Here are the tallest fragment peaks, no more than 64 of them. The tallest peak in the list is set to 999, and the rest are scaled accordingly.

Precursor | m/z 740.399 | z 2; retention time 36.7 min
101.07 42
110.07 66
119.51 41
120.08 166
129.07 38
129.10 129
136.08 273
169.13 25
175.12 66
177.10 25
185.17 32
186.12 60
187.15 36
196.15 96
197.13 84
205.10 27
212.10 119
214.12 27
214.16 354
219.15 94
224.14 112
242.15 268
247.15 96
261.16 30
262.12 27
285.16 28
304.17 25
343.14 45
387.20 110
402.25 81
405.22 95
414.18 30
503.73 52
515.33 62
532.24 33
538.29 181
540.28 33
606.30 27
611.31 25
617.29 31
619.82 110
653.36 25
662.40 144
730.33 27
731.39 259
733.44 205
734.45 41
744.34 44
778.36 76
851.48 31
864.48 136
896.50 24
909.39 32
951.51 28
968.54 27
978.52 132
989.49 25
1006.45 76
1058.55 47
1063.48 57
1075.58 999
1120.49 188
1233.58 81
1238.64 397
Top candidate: QIYPNMAFLGVAR (confidence 99%)
Molecular formula: C68H106N18O17S; Cleavages seen: 9 of 12; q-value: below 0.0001; Source protein: ATP/GTP-binding site motif A (P-loop):Small GTP-binding protein domain (MMP0901, Q6LYT6); Organism: Methanococcus maripaludis; Measured neutral mass: 1478.783 Da; Order not shown by the fragments: Q1-I2, G10-A12
Interpreted peaks: 175.12 is y_1, 402.25 is y_4, 515.33 is y_5, 662.40 is y_6, 733.44 is y_7, 864.48 is y_8, 978.52 is y_9, 1075.58 is y_10, 538.29 is y_10^2+, 1238.64 is y_11, 619.82 is y_11^2+, 242.15 is b_2, 405.22 is b_3, 1058.55 is y_10-17, 611.31 is y_11-17^2+, 224.14 is b_2-18, 387.20 is b_3-18, 101.07 is a_1, 214.16 is a_2, 731.39 is p-18^2+, 212.10 is int(PN), 343.14 is int(PNM), 414.18 is int(PNMA), 120.08 is Imm-F, 136.08 is Imm-Y

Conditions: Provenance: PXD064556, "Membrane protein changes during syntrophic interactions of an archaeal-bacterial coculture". The study covers Nitratidesulfovibrio vulgaris str. Hildenborough and Methanococcus maripaludis S2. Sample details: material: whole cells; medium: CCMA medium, anaerobic, 37 °C; time: stationary phase. Proteins were subjected to digestion with trypsin. How were the spectra acquired? On Orbitrap Exploris 480, using HCD.